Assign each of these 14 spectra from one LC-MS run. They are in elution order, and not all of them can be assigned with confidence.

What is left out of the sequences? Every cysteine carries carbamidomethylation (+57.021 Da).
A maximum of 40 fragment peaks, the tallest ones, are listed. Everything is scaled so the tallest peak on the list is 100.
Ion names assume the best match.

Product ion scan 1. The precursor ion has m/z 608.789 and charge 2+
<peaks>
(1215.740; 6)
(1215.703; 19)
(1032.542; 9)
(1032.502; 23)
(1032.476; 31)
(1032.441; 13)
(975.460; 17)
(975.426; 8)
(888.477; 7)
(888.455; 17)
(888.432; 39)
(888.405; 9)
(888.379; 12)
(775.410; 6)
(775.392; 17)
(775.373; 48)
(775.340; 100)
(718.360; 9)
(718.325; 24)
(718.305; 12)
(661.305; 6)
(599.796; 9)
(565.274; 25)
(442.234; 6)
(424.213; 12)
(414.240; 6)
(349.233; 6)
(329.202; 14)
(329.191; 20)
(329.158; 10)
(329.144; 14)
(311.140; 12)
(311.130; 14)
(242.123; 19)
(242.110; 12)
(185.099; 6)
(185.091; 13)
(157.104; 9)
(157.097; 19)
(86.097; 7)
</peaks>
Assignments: {"y3": 329.191, "y6": 661.305, "y7": 718.325, "y8": 775.340, "y9": 888.432, "y10": 975.460, "y11": 1032.476, "y12^2": 565.274, "b2": 185.091, "b3": 242.110, "b4": 329.144, "b5": 442.234, "b10": 888.379, "b4-H2O": 311.130, "b5-H2O": 424.213, "a2": 157.097, "immonium L/I": 86.097}
Likeliest peptide: SPGSIGGCATPGR (99%)
Monoisotopic mass: 1215.5666 Da; Share of listed intensity explained: 56%; Cleavages seen: 8 of 12; Protein: Large ribosomal subunit protein uL3 (rplC, A0A2U8NMQ9); Residues: 146-158

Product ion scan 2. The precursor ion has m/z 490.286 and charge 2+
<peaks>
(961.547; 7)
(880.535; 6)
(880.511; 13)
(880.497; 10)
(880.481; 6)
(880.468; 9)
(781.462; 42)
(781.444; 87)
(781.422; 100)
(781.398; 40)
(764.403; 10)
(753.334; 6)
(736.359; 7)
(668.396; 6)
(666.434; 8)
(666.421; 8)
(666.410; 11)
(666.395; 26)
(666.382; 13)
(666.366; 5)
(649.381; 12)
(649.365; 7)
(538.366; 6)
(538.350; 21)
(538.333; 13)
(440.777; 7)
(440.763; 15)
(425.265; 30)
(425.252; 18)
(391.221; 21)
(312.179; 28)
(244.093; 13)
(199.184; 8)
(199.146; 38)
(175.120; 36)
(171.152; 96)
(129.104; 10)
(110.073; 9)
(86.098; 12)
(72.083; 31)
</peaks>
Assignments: {"y1": 175.120, "y2": 312.179, "y3": 425.265, "y4": 538.350, "y5": 666.410, "y6": 781.422, "y6^2": 391.221, "y7": 880.497, "y7^2": 440.763, "b2": 199.146, "b6": 668.396, "y5-NH3": 649.381, "y6-NH3": 764.403, "a2": 171.152, "int DQ": 244.093, "immonium V": 72.083, "immonium L/I": 86.098, "immonium H": 110.073}
Likeliest peptide: VVDQLLHR (99%)
Monoisotopic mass: 978.5611 Da; Share of listed intensity explained: 58%; Cleavages seen: 7 of 7; Protein: MarR family transcriptional regulator (SGL43_06895, A0ABM9H859); Residues: 92-99

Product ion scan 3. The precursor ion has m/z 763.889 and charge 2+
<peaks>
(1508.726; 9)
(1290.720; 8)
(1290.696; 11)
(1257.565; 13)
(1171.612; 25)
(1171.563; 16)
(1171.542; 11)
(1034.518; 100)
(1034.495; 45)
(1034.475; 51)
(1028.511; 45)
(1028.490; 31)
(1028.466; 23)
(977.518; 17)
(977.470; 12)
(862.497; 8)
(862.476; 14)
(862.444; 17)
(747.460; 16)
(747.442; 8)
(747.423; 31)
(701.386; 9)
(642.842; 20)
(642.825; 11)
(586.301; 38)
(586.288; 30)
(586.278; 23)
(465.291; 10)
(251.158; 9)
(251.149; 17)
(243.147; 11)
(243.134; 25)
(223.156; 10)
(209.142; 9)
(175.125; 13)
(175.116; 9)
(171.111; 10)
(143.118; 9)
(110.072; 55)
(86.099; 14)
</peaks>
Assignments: {"y1": 175.116, "y7": 747.442, "y8": 862.476, "y10": 1034.518, "y11": 1171.563, "y11^2": 586.288, "y12^2": 642.825, "b2": 243.134, "immonium L/I": 86.099, "immonium H": 110.072}
Likeliest peptide: IELHGDDGTTTVLR (90%)
Monoisotopic mass: 1525.7736 Da; Share of listed intensity explained: 33%; Cleavages seen: 6 of 13

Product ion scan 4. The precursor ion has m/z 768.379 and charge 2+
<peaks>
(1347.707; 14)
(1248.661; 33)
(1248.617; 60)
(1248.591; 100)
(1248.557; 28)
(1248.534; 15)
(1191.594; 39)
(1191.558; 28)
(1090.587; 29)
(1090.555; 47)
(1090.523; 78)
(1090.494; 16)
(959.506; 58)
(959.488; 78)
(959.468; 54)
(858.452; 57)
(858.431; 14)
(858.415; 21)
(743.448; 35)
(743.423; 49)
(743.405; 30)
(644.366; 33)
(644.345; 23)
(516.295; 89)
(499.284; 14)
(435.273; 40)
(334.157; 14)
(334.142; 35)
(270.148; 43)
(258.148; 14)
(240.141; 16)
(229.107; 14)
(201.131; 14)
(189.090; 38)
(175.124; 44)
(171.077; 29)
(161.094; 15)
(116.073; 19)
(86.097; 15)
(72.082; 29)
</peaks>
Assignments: {"y4": 516.295, "y5": 644.345, "y6": 743.423, "y7": 858.452, "y8": 959.506, "y9": 1090.523, "y10": 1191.594, "y11": 1248.617, "b2": 189.090, "b12": 1248.557, "b2-H2O": 171.077, "b3-H2O": 270.148, "a2": 161.094, "int TMT": 334.142, "immonium V": 72.082, "immonium L/I": 86.097}
Likeliest peptide: STVGTMTDVQPMIR (99%)
Monoisotopic mass: 1534.7483 Da; Share of listed intensity explained: 48%; Cleavages seen: 10 of 13; Protein: UvrABC system protein A (Q8GMI3); Residues: 121-134

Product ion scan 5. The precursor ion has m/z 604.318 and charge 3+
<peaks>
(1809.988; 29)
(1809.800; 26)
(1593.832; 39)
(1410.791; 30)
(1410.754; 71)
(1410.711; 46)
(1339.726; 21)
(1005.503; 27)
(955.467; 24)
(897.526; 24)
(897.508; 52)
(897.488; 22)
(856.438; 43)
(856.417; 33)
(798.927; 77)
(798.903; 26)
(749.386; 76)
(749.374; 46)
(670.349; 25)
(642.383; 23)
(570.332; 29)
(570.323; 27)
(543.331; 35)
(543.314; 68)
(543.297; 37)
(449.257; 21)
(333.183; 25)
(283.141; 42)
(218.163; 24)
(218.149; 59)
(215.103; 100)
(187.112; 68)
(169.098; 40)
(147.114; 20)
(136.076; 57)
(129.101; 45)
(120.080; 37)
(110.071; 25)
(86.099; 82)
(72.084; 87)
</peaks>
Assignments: {"y1": 147.114, "y2": 218.149, "y3": 333.183, "y5": 543.314, "y6": 642.383, "y12": 1339.726, "y12^2": 670.349, "y13": 1410.754, "y14^2": 749.386, "y15^2": 798.927, "y16^2": 856.438, "b2": 215.103, "y1-H2O": 129.101, "immonium L/I": 86.099, "immonium H": 110.071}
Likeliest peptide: VDVSASCSLLHVPLDAK (99%)
Monoisotopic mass: 1809.9295 Da; Share of listed intensity explained: 45%; Cleavages seen: 10 of 16; Protein: 5-methyltetrahydropteroyltriglutamate--homocysteine methyltransferase (metE, A0ABN8VG45); Residues: 329-345

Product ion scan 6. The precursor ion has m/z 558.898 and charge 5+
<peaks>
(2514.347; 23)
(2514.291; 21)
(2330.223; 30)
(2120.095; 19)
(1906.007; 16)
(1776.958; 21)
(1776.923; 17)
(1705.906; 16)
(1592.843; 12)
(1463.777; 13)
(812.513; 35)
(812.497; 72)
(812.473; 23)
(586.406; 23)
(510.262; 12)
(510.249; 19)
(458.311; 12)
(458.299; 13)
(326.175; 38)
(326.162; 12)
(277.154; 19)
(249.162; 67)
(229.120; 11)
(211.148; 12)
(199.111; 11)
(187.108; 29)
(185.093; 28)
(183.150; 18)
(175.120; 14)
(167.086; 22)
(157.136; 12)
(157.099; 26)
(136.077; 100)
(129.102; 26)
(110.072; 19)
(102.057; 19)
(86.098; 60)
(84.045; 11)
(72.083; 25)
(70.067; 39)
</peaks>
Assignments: {"y1": 175.120, "y4": 458.311, "y5": 586.406, "y7": 812.497, "y13": 1463.777, "y14": 1592.843, "y15": 1705.906, "y16": 1776.958, "y17": 1906.007, "y19": 2120.095, "y21": 2330.223, "y23": 2514.347, "b2": 277.154, "a2": 249.162, "int PS": 185.093, "int LD": 229.120, "immonium P": 70.067, "immonium V": 72.083, "immonium E-H2O": 84.045, "immonium L/I": 86.098, "immonium H": 110.072, "immonium Y": 136.077}
Likeliest peptide: YLPSPLDVEAIEGHDVKDPEKVIAR (99%)
Monoisotopic mass: 2789.4600 Da; Share of listed intensity explained: 64%; Cleavages seen: 12 of 24; Protein: Elongation factor G (fusA, A0ABM9GR46); Residues: 291-315

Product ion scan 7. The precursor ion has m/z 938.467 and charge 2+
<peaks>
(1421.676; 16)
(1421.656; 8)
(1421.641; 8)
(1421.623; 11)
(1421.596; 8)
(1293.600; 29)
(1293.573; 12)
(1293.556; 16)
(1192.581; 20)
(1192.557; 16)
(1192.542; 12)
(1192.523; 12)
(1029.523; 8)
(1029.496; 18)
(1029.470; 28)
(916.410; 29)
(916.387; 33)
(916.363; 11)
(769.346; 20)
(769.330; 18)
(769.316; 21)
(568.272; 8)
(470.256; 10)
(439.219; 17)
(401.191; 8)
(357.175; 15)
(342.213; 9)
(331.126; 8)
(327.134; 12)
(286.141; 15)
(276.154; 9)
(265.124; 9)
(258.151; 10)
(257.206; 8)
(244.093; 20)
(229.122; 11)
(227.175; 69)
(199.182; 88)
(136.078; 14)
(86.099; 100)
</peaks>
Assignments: {"y2": 276.154, "y3": 439.219, "y4": 568.272, "y6": 769.330, "y7": 916.410, "y8": 1029.496, "y9": 1192.557, "y10": 1293.600, "y12": 1421.656, "b2": 227.175, "a2": 199.182, "int NE": 244.093, "int LDG": 286.141, "int SNE": 331.126, "int LDGA": 357.175, "immonium L/I": 86.099, "immonium Y": 136.078}
Likeliest peptide: ILLDGATYLFSNEYEK (99%)
Monoisotopic mass: 1874.9302 Da; Share of listed intensity explained: 61%; Cleavages seen: 10 of 15

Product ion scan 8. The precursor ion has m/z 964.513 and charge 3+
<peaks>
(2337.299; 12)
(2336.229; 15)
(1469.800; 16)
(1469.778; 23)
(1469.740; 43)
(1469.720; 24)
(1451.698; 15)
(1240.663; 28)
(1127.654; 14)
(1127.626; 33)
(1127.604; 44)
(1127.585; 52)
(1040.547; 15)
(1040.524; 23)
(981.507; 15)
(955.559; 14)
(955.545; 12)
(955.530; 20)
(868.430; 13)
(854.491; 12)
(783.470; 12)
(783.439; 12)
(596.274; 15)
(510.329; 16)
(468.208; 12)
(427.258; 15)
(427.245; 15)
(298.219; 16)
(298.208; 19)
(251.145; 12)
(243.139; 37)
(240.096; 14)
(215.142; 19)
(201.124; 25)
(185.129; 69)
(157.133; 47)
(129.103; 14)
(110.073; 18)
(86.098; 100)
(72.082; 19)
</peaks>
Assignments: {"y7": 783.470, "y9": 955.559, "y11": 1127.604, "y14": 1469.778, "b2": 185.129, "b3": 298.208, "b4": 427.258, "b10": 1040.524, "y1-H2O": 129.103, "a2": 157.133, "immonium V": 72.082, "immonium L/I": 86.098, "immonium H": 110.073}
Likeliest peptide: ALLEQGADIEIVAVNDLGDTATTAHLLK (90%)
Monoisotopic mass: 2890.5288 Da; Share of listed intensity explained: 44%; Cleavages seen: 8 of 27

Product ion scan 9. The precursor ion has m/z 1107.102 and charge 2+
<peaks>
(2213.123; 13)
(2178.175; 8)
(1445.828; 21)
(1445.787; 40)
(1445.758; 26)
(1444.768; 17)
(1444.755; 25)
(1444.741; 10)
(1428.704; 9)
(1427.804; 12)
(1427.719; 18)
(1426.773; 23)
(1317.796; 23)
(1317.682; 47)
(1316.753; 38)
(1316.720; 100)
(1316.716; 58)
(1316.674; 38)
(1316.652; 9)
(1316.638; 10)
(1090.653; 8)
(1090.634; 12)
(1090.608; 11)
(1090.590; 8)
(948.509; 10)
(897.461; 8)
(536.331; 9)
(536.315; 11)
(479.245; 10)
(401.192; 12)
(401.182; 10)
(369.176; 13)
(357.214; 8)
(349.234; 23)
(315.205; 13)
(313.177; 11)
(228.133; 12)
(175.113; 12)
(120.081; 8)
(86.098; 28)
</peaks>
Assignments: {"y4": 536.315, "y10": 1090.634, "y12": 1316.720, "y13": 1444.768, "b4": 357.214, "b10": 897.461, "y13-H2O": 1426.773, "int GAV": 228.133, "int PEAA": 369.176, "immonium L/I": 86.098, "immonium F": 120.081}
Likeliest peptide: GVISGQGAVQPEAAGLLETIFR (60%)

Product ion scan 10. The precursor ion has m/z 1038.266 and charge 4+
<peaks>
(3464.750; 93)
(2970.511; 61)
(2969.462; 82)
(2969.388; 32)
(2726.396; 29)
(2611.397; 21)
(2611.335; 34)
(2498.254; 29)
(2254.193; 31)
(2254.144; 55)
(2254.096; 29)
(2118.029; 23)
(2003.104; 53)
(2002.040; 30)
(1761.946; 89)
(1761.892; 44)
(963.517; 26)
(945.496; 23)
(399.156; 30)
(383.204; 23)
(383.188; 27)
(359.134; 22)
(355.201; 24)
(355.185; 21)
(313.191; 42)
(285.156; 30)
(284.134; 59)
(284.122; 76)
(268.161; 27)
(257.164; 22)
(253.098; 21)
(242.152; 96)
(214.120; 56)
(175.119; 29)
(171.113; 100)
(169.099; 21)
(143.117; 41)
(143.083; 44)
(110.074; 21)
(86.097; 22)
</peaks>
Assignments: {"y1": 175.119, "y16": 1761.946, "y17^2": 945.496, "y18": 2003.104, "y26": 2970.511, "b2": 171.113, "b3": 242.152, "b4": 313.191, "y5-H2O^2": 257.164, "a2": 143.117, "int AAA": 214.120, "int AAAA": 285.156, "int GEDP": 399.156, "immonium L/I": 86.097, "immonium H": 110.074}
Likeliest peptide: VAAAAGEDPADVLGWDLMLHDIQPPGYLGVDREFVVASR (60%)

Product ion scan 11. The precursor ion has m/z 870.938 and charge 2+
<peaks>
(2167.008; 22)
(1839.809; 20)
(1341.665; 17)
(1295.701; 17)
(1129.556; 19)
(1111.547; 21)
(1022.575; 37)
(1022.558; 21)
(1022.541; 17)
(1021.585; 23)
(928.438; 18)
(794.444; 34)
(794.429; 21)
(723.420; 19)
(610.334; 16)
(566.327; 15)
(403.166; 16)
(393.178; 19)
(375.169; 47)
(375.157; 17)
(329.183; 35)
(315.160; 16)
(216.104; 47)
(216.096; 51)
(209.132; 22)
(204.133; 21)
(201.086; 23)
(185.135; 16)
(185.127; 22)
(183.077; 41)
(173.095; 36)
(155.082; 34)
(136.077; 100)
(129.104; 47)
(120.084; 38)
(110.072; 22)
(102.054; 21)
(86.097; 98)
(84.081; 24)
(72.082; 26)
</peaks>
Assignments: {"y12": 1341.665, "b2": 216.096, "b3": 329.183, "b6-H2O": 566.327, "immonium V": 72.082, "immonium L/I": 86.097, "immonium E": 102.054, "immonium H": 110.072}
Likeliest peptide: SQIAALVTEMLEEGHI (60%)

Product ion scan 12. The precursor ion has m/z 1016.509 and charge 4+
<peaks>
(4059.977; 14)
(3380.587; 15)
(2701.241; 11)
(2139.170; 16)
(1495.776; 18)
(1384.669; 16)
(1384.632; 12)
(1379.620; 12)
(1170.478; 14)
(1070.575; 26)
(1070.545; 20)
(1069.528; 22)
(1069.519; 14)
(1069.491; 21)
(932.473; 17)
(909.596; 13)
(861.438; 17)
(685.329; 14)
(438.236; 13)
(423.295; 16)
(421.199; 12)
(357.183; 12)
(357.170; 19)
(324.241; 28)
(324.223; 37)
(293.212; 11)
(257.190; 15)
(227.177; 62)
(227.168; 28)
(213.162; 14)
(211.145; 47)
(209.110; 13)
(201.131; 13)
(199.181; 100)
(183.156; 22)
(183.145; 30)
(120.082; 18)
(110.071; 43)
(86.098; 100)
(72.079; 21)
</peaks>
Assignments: {"y3": 438.236, "y6": 861.438, "y7": 932.473, "y8": 1069.528, "y8^3": 357.183, "y10": 1384.669, "y17^2": 1070.545, "b2": 227.177, "b13": 1495.776, "a2": 199.181, "int PI": 211.145, "int VPIL": 423.295, "immonium V": 72.079, "immonium L/I": 86.098, "immonium H": 110.071, "immonium F": 120.082}
Likeliest peptide: LIVEQVYDHQGNVGQGSVPILVFDAWEHAFYLQYK (60%)

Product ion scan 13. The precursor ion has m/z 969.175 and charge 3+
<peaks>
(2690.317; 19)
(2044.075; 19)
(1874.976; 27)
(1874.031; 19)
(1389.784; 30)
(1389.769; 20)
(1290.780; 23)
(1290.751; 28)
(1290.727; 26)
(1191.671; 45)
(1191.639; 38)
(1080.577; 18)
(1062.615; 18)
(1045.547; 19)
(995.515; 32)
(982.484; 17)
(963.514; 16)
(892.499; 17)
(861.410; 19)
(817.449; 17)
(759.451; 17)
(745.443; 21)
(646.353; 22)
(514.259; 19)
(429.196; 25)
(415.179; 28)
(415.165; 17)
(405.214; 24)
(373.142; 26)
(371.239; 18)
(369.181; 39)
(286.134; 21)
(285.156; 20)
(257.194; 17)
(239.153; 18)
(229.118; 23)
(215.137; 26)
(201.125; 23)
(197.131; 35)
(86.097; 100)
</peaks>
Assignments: {"y6": 745.443, "y7": 892.499, "y9": 1062.615, "y10": 1191.671, "y11": 1290.727, "y12": 1389.784, "y17": 1874.976, "y20^2": 1080.577, "b2": 215.137, "b8": 861.410, "b2-H2O": 197.131, "p-NH3^3": 963.514, "int DLDA": 415.179, "immonium L/I": 86.097}
Likeliest peptide: ITTTTDLDAVADADIVVEAVFEKLEVK (90%)
Monoisotopic mass: 2904.5220 Da; Share of listed intensity explained: 42%; Cleavages seen: 10 of 26

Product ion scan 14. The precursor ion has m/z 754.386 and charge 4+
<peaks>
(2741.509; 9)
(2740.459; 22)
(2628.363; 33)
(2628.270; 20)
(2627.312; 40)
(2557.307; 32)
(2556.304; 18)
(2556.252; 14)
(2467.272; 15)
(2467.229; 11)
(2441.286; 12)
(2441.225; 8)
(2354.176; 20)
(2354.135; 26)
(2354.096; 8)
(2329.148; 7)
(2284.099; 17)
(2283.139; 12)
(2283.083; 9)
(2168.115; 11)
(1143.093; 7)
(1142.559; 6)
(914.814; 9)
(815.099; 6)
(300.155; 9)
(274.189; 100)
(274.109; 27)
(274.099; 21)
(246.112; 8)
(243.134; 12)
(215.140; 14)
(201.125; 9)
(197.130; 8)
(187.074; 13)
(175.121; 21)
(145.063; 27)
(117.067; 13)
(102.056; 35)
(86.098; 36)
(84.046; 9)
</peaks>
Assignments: {"y1": 175.121, "y2": 274.189, "y22": 2557.307, "y23": 2628.363, "b2": 145.063, "b3": 274.099, "a2": 117.067, "a3": 246.112, "int GEL": 300.155, "immonium E-H2O": 84.046, "immonium L/I": 86.098, "immonium E": 102.056}
Likeliest peptide: SGELADLELEIRDSLSELAAEIRDDVR (60%)

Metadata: Sample: Streptomyces globisporus. Conditions of this sample: material: mycelium; setting: rhizosphere isolate of wild medicinal plants; medium: ISP-4 broth; time: 3 days growth; extract: intracellular proteins, tryptic digest. The sample was digested using trypsin. MS/MS acquired on TripleTOF 5600.